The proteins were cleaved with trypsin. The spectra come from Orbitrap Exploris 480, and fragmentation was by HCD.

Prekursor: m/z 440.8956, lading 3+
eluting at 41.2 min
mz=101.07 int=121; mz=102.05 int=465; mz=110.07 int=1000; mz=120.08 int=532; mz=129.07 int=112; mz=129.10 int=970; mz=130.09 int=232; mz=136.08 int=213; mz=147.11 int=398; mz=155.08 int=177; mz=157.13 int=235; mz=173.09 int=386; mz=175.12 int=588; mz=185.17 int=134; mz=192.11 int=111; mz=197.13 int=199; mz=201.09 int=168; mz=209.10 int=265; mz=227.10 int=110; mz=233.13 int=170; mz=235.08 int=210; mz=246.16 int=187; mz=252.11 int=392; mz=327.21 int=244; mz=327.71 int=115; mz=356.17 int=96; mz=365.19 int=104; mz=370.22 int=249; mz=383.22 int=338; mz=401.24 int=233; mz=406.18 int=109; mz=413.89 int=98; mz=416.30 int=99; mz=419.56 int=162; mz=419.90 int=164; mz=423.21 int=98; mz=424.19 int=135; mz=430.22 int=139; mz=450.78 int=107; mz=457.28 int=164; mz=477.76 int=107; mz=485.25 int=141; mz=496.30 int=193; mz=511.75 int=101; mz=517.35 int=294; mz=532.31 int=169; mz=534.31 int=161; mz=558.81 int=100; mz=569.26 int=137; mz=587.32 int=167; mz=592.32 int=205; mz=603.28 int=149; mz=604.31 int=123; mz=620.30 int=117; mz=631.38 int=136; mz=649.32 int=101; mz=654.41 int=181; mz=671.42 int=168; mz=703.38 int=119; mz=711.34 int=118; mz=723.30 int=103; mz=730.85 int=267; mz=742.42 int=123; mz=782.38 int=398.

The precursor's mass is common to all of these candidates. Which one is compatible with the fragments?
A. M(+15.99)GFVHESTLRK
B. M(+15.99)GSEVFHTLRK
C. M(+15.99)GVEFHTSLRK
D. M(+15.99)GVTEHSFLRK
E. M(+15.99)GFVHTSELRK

Option: B; peptide: M(+15.99)GSEVFHTLRK.

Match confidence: confident
Annotated peaks: Imm-E 102.05; Imm-H 110.07; Imm-F 120.08; y1-H2O 129.10; y1-NH3 130.09; y1 147.11; y5++ 327.71; y6++ 401.24; y3 416.30; precursor-CH4SO+++ 419.56; precursor-CH4SO+++ isotope 419.90; y7++ 450.78; int. VFHT 485.25; y4 517.35; y9++ 558.81; y10++ 587.32; b6-CH4SO 603.28; y5 654.41